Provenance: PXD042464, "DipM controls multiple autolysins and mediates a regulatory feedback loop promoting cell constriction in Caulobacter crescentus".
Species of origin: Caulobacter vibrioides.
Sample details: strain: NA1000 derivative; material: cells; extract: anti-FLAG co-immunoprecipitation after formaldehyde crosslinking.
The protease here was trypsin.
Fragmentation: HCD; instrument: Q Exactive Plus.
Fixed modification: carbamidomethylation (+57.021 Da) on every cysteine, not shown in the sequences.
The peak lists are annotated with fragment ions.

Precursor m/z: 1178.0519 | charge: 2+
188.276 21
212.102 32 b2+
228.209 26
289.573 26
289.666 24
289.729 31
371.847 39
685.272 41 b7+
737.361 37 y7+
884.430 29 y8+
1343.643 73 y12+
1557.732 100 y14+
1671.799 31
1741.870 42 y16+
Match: NPSDEAAIDVMNTLFGGDFVSR
Match confidence: highly likely, 90%
Modified residues: none | Precursor error: +1.9 ppm | Share of listed intensity explained: 64% | Source protein: M16 family peptidase (CCNA_02661, A0A0H3CB39) | Protein positions: 751-772 | Species: Caulobacter vibrioides